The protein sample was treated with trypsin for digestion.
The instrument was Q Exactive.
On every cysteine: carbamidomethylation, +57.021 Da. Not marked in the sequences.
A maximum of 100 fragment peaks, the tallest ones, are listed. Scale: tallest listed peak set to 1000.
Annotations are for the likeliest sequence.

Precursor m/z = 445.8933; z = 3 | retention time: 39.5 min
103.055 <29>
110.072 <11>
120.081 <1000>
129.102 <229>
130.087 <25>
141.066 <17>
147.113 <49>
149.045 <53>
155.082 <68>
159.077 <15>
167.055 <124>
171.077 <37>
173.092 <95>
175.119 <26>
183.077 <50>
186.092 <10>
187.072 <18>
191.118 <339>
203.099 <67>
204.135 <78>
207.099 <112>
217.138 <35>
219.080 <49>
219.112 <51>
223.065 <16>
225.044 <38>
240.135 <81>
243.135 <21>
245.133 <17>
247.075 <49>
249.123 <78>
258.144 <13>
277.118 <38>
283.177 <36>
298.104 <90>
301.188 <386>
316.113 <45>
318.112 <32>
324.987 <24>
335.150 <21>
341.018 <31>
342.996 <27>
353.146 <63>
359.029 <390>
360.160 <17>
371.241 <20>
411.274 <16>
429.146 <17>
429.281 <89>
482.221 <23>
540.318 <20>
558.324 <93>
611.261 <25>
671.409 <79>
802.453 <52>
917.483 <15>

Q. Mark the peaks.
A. 147.113 y1 +K | 204.135 y2 +G | 301.188 y3 +P | 429.281 y4 +K | 558.324 y5 +E | 671.409 y6 +L | 802.453 y7 +M | 917.483 y8 +D | 219.112 b2 +AF | 129.102 y1-H2O | 130.087 y1-NH3 | 283.177 y3-H2O | 411.274 y4-H2O | 540.318 y5-H2O | 191.118 a2 | 155.082 int PG | 159.077 int AD-CO | 187.072 int AD | 217.138 int ML-CO | 219.080 int DM-CO | 240.135 int EK-H2O | 243.135 int LE | 245.133 int ML | 247.075 int DM | 249.123 int FE-CO | 258.144 int EK | 277.118 int FE | 298.104 int EAD-H2O | 316.113 int EAD | 318.112 int ADM | 360.160 int DML | 120.081 imm F

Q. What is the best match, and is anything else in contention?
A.
  AFEADMLEKPGK (prob. 0.99)

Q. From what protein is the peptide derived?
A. Alpha-mannosidase (FUT82_03790, A0AAE6ISU0, Treponema phagedenis), residues 1004 to 1015; the same sequence is also encoded elsewhere (other genes: 1).

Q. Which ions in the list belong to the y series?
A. y1, y2, y3, y4, y5, y6, y7 and y8.